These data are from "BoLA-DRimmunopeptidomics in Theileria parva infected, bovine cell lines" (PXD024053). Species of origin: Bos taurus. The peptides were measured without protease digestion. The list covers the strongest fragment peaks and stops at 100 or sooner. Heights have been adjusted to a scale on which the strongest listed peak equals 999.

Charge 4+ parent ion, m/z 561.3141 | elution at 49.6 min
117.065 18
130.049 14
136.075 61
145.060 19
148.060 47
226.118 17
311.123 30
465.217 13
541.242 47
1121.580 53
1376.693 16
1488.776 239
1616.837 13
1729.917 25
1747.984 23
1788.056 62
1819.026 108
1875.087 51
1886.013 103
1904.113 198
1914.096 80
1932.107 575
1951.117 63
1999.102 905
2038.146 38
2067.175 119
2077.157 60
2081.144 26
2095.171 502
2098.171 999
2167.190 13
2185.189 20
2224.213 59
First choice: GSVLRIQPLRVQRDEAIYE
Conf.: 0.99
Chemical formula: C98H164N30O30 | Theoretical neutral mass: 2241.2230 Da | Explained intensity: 91% | Bonds covered: 11 of 18 | Source protein: Receptor-type tyrosine-protein phosphatase F (PTPRF, A7MBJ4) | Organism: Bos taurus | Measured neutral mass: 2241.227 Da
Interpreted peaks: a2+ (117.065) | y1-H2O+ (130.049) | imm. Y (136.075) | b2+ (145.060) | y1+ (148.060) | b3-H2O+ (226.118) | y2+ (311.123) | y12+ (1488.776) | y13+ (1616.837) | y14+ (1729.917) | b15+ (1747.984) | b16+ (1819.026) | y15+ (1886.013) | a17+ (1904.113) | b17-H2O+ (1914.096) | b17+ (1932.107) | y16+ (1999.102) | a18+ (2067.175) | b18-H2O+ (2077.157) | y17-NH3+ (2081.144) | b18+ (2095.171) | y17+ (2098.171) | y18-H2O+ (2167.190) | y18+ (2185.189)